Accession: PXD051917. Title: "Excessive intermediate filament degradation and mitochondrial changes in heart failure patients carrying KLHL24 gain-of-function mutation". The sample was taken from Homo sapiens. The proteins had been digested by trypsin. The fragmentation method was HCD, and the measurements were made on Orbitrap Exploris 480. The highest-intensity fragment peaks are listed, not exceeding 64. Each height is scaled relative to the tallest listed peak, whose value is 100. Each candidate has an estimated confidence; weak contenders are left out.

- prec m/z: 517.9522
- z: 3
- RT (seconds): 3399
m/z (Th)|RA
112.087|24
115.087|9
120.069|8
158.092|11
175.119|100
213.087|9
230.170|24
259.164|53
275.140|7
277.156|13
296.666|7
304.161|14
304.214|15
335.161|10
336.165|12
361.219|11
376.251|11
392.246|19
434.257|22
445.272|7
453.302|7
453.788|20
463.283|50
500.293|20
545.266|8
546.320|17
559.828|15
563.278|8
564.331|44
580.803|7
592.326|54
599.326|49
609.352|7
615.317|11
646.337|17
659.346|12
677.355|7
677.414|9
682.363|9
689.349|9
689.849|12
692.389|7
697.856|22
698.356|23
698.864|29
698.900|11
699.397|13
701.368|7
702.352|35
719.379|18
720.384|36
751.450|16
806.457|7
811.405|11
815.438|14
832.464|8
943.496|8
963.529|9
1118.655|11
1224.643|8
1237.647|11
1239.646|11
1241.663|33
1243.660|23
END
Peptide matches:
1. [TMTpro]-SAEQISDSVRR (confidence 99%)
PTMs: a TMTpro tag on the N-terminus
Monoisotopic mass: 1550.8337 Da
Intensity explained: 46%
Backbone bonds with an ion: 7 of 10
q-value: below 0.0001
From protein: Protein SCO2 homolog, mitochondrial (SCO2, O43819)
Location: 246-256
Observed mass: 1550.835 Da
Order not fixed by the main ion series: S6-D7, S8-R10
Peak identities:
175.119: y1
259.164: y4(2+)
719.379: y6
832.464: y7
580.803: y10(2+)
392.246: b1
463.283: b2
592.326: b3
720.384: b4
158.092: y1-17
500.293: y4-17
615.317: y5-17
701.368: y6-18
702.352: y6-17
815.438: y7-17
943.496: y8-17
445.272: b2-18
564.331: a3
692.389: a4
112.087: imm. R-17